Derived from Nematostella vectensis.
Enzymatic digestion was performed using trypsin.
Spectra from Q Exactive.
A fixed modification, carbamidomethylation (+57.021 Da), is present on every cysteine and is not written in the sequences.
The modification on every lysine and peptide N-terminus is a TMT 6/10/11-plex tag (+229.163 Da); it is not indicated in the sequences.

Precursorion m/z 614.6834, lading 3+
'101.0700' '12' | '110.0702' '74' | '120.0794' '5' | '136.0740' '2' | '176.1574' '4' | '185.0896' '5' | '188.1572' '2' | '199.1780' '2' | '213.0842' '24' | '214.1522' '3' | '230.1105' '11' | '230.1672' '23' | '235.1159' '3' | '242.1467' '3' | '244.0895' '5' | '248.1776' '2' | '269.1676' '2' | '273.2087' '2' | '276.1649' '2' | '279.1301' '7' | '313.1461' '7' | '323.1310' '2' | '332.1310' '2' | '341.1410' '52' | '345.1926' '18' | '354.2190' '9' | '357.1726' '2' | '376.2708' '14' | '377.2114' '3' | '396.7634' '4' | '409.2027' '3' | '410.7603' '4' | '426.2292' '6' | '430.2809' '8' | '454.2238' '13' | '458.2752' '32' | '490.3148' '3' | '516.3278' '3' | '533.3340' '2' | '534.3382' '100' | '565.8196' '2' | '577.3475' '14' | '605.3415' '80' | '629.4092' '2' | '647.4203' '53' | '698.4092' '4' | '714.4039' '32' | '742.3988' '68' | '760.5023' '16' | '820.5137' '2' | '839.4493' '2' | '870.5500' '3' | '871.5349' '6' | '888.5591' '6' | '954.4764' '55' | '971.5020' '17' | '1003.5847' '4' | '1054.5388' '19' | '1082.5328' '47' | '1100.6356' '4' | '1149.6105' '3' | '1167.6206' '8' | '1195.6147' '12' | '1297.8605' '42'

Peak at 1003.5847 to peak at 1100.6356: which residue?
It works out to 97.0509, which fits proline (P) (residue mass 97.0528).

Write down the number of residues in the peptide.
Residue count: 12.

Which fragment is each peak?
376.2708 is y(1), 534.3382 is y(3), 647.4203 is y(4), 760.5023 is y(5), 888.5591 is y(6), 1003.5847 is y(7), 1100.6356 is y(8), 345.1926 is b(1), 458.2752 is b(2), 605.3415 is b(3), 742.3988 is b(4), 839.4493 is b(5), 954.4764 is b(6), 1082.5328 is b(7), 1195.6147 is b(8), 516.3278 is y(3)-H2O, 629.4092 is y(4)-H2O, 870.5500 is y(6)-H2O, 871.5349 is y(6)-NH3, 430.2809 is a(2), 577.3475 is a(3), 714.4039 is a(4), 1054.5388 is a(7), 1167.6206 is a(8), 185.0896 is int PD-CO, 213.0842 is int PD, 214.1522 is int QL-CO, 235.1159 is int HP, 242.1467 is int QL, 244.0895 is int DQ, 341.1410 is int PDQ, 357.1726 is int DQL, 454.2238 is int PDQL, 101.0700 is immonium Q, 110.0702 is immonium H, 120.0794 is immonium F, 230.1672 is tag ion

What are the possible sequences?
DLFHPDQLITGK
How sure: 0.99
Not ruled out: none in contention

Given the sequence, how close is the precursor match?
m/z (calc) = 614.6890; error = -9.2 ppm.

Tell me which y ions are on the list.
y1, y3, y4, y5, y6, y7 and y8.

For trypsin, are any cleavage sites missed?
No missed sites.